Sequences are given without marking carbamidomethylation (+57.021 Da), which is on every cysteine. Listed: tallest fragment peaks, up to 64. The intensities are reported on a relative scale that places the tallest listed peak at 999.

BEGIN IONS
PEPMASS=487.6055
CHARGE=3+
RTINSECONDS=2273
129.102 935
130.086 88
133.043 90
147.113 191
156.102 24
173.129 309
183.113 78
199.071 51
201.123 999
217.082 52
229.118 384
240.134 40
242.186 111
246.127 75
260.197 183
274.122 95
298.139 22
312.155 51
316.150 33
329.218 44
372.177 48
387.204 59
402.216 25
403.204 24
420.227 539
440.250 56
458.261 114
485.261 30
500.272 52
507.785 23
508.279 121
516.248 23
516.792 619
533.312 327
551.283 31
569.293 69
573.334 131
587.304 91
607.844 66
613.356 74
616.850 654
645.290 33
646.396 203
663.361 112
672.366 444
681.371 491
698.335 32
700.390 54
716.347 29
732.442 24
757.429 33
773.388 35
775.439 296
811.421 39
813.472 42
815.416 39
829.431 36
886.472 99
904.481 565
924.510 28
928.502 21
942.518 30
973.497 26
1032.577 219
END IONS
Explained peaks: 147.11 [y1 +K], 260.20 [y2 +L], 420.23 [y3 +C], 533.31 [y4 +I], 646.40 [y5 +L], 775.44 [y6 +E], 904.48 [y7 +E], 1032.58 [y8 +K], 516.79 [y8(2+)], 573.33 [y9(2+) +L], 616.85 [y10(2+) +S], 681.37 [y11(2+) +E], 229.12 [b2 +VE], 316.15 [b3 +S], 815.42 [b7], 928.50 [b8 +L], 129.10 [y1-H2O], 130.09 [y1-NH3], 242.19 [y2-H2O], 402.22 [y3-H2O], 403.20 [y3-NH3], 757.43 [y6-H2O], 886.47 [y7-H2O], 507.79 [y8-H2O(2+)], 508.28 [y8-NH3(2+)], 607.84 [y10-H2O(2+)], 672.37 [y11-H2O(2+)], 298.14 [b3-H2O], 201.12 [a2], 199.07 [internal-ES-H2O], 217.08 [internal-ES], 246.13 [internal-IC-CO], 274.12 [internal-IC], 329.22 [internal-SLK], 372.18 [internal-EEL], 387.20 [internal-LIC], 458.26 [internal-ESLK], 485.26 [internal-EELI], 500.27 [internal-LKEE], 516.25 [internal-ELIC], 133.04 [imm. C(cam)]
First choice: VESLKEELICLK
Match confidence: 0.99
PTMs: only the fixed ones; Chemical formula: C64H113N15O21S; Monoisotopic mass: 1459.7956 Da; Error: -0.6 ppm; Matched intensity: 87%; Bonds covered: 11 of 11; Observed mass: 1459.795 Da; Residues the ladder does not order: none

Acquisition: Sample details: run type: standard. Fragmentation type: HCD. Sample: chemically synthesised peptides.